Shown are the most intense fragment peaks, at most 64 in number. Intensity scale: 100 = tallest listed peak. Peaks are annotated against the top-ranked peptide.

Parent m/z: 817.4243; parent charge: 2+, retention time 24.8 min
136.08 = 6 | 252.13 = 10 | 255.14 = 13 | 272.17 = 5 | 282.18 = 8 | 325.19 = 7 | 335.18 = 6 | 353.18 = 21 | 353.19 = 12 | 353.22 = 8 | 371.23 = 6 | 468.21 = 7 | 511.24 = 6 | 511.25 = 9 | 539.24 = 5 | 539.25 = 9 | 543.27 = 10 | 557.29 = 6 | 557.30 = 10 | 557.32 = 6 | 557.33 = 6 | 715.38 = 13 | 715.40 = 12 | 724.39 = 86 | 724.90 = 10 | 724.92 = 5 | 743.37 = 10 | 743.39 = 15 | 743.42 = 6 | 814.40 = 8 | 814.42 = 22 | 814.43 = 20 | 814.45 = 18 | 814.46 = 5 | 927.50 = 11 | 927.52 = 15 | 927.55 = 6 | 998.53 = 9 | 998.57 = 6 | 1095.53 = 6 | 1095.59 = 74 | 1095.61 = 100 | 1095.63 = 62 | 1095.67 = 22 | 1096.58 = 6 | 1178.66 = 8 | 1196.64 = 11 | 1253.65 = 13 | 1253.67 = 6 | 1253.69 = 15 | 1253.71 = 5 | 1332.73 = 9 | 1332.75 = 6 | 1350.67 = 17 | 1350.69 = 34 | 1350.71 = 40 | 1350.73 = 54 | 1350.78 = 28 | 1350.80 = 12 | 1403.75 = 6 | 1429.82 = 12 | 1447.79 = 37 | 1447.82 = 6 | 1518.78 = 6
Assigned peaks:
272.17	y2
371.23	y3
557.30	y5
743.39	y6
814.42	y7
927.50	y8
998.53	y9
1095.59	y10
1196.64	y11
1253.67	y12
1350.71	y13
1447.79	y14
724.39	y14(2+)
1518.78	y15
539.24	b6
255.14	y2-NH3
1332.73	y13-H2O
715.38	y14-H2O(2+)
511.25	a6
252.13	int(PPG)
282.18	int(PAI)
353.18	int(PPGT)
Best match: DAPPGTPAIAWGEVPR (near certain, 99%)
Formula: C74H112N20O22; Calculated mass: 1632.8260 Da; Matched intensity: 41%; Backbone bonds with an ion: 13 of 15; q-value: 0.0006; From protein: Interleukin-27 receptor subunit alpha (IL27RA, Q6UWB1); Protein positions: 427-442; Measured neutral mass: 1632.834 Da

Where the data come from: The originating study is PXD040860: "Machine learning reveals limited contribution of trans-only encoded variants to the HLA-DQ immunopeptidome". Source organism: Homo sapiens. Sample details: run type: fraction series; strain: IHW09090; material: HLA-homozygous B lymphoblastoid cells; medium: RPMI with 15% fetal bovine serum and sodium pyruvate; extract: HLA-DQ-bound peptides (SPVL3 antibody affinity eluate); fraction: RP-HPLC fraction 22. No enzymatic digestion preceded the measurement of these peptides. Acquisition was done on TripleTOF 5600.